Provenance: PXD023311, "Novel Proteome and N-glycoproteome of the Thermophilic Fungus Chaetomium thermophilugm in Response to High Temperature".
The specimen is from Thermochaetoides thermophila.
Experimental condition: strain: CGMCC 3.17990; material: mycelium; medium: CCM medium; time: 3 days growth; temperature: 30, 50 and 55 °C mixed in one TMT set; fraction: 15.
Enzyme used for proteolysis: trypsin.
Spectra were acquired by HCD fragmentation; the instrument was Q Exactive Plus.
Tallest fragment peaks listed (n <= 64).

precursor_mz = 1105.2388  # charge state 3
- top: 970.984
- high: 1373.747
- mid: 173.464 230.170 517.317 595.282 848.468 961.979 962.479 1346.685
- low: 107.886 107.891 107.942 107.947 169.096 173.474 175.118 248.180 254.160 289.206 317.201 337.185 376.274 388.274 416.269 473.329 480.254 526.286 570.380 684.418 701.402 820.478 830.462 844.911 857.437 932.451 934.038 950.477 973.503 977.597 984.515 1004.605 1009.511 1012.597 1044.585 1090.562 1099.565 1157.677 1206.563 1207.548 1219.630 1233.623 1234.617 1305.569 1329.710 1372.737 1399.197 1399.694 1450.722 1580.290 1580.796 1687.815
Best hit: (tmt)-SVTPSFPVLTDPRPEDHSLPAFMVSTTR
Confidence: probable, 90%
Elemental formula: C145[13C]4H234N37[15N]O45S | Mass error: -2.1 ppm | Explained intensity: 77% | Neutral mass: 3312.695 Da | Specificity: one end was not made by the enzyme | Order not fixed by the main ion series: P4-S5, P7-V8, T10-D11, P12-R13, P14-D16, H17-L19, P20-T27
Fragment ions: internal PA at 169.096; y1 at 175.118; tag ion at 230.170; internal PR at 254.160; a1 at 289.206; b1 at 317.201; a2 at 388.274; b2 at 416.269; internal PRPE at 480.254; b3 at 517.317; internal PVLTD at 526.286; internal PRPED at 595.282; b5 at 701.402; a6 at 820.478; b6-H2O at 830.462; b6 at 848.468; y17-H2O++ at 961.979; y17-NH3++ at 962.479; y17++ at 970.984; b16++ at 984.515; y9 at 1009.511; b8 at 1044.585; precursor-NH3+++ at 1099.565; b9 at 1157.677; y22++ at 1233.623; y12 at 1346.685; b11 at 1373.747; y25++ at 1399.197; y25++ M+1 at 1399.694; y15 at 1687.815